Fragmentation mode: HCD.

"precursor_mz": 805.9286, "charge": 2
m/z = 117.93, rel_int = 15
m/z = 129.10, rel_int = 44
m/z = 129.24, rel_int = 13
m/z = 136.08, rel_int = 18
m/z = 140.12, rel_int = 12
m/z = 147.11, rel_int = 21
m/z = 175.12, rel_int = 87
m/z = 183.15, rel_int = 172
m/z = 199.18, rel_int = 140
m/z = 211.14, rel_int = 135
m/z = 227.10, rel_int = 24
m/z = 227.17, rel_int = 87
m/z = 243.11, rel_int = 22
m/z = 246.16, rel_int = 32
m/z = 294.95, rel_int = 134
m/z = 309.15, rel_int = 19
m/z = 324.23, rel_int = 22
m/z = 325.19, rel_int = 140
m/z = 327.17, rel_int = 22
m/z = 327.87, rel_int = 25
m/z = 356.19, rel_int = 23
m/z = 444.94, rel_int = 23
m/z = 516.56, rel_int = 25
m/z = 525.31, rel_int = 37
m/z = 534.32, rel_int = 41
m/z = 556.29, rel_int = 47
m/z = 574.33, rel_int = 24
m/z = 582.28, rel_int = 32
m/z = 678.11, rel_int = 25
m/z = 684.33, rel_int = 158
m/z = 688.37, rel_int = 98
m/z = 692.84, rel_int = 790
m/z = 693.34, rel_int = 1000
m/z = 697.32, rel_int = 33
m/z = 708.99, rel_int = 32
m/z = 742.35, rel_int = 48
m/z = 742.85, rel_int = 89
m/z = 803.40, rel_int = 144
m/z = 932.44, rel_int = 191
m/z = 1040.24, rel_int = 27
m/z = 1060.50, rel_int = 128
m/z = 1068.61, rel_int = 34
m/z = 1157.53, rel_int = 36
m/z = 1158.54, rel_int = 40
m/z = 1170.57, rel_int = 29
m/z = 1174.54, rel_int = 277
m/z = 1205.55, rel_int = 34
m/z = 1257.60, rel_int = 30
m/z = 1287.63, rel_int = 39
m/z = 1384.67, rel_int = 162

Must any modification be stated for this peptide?
Modifications to report: none.

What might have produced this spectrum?
1. LLPLNQEDNTNLAR (prob. 0.99)

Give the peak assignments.
* 175.12 = y1
* 246.16 = y2
* 574.33 = y5
* 688.37 = y6
* 803.40 = y7
* 932.44 = y8
* 1060.50 = y9
* 1174.54 = y10
* 1287.63 = y11
* 1384.67 = y12
* 692.84 = y12^2
* 227.17 = b2
* 324.23 = b3
* 684.33 = y12-NH3^2
* 199.18 = a2
* 183.15 = internal LP-CO
* 211.14 = internal LP
* 243.11 = internal NQ
* 325.19 = internal PLN
* 356.19 = internal LNQ
* 582.28 = internal PLNQE
* 697.32 = internal PLNQED
* 693.34 = y12^2 iso1